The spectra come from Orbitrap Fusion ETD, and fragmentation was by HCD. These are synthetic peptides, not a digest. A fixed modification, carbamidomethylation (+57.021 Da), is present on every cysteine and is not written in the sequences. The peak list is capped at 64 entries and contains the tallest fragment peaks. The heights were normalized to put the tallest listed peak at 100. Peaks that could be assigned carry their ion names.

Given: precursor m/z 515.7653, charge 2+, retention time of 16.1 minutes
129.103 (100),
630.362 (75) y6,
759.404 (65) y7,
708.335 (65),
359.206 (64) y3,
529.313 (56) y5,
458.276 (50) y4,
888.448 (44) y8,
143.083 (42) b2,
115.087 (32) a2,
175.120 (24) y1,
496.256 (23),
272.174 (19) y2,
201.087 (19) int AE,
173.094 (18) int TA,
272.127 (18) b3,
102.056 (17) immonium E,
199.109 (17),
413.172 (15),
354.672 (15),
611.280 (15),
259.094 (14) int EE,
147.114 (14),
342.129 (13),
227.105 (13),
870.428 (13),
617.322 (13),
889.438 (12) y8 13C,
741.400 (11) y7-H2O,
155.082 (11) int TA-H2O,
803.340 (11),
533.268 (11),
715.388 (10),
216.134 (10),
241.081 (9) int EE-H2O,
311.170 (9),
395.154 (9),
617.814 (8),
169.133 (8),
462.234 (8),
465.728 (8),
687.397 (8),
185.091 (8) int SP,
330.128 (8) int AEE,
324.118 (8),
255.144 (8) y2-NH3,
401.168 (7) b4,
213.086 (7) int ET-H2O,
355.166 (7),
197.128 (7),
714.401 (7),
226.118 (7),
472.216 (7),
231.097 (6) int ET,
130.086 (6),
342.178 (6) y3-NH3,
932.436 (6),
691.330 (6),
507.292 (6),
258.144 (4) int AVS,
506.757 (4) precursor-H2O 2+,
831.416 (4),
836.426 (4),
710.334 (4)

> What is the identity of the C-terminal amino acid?
Arginine [R].

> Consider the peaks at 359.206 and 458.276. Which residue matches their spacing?
Peak-to-peak difference 99.070; matches valine (V), residue mass 99.068.

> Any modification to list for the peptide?
Nope.

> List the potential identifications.
AAEETAVSPR
How sure: 0.99
Competing matches: none in contention

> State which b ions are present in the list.
b2, b3 and b4.

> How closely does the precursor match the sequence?
Theoretical m/z = 515.7618, thus error = +6.7 ppm.